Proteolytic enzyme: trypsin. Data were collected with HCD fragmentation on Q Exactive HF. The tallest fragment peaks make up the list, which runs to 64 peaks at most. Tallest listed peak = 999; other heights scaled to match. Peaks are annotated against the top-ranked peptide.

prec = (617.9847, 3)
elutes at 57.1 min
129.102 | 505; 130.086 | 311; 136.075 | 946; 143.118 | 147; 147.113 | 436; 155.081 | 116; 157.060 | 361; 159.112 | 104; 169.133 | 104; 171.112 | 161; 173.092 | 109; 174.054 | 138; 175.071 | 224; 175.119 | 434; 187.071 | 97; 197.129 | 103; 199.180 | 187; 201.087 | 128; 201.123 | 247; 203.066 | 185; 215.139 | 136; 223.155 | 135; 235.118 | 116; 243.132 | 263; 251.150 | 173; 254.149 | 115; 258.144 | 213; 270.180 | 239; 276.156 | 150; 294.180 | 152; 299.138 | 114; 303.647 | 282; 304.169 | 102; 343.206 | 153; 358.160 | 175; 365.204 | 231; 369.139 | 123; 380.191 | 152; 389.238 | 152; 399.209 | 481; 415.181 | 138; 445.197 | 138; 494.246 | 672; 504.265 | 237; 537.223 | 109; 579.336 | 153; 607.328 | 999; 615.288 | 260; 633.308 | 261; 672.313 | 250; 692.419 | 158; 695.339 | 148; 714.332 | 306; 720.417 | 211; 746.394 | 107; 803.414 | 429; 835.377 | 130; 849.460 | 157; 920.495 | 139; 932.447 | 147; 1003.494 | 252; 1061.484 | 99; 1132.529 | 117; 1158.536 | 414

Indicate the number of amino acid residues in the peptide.
Residues: 16.

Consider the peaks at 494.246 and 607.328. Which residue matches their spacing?
The peaks are 113.082 apart, matching leucine or isoleucine (L/I) with residue mass 113.084.

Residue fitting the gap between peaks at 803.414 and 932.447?
A difference of 129.033 is observed; it matches glutamate (E), residue mass 129.043.

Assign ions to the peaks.
147.113: y1 | 276.156: y2 | 389.238: y3 | 504.265: y4 | 633.308: y5 | 746.394: y6 | 803.414: y7 | 932.447: y8 | 1003.494: y9 | 1132.529: y10 | 365.204: b3 | 494.246: b4 | 607.328: b5 | 304.169: b5(2+) | 720.417: b6 | 849.460: b7 | 920.495: b8 | 129.102: y1-H2O | 130.086: y1-NH3 | 258.144: y2-H2O | 579.336: a5 | 692.419: a6 | 358.160: IED internal | 380.191: HEL internal | 415.181: GIED internal

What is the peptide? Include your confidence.
1. RAHELIEAEGIEDIEK [99%]

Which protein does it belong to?
SAFB-like transcription modulator (SLTM, Q9NWH9, Homo sapiens), residues 150 to 165.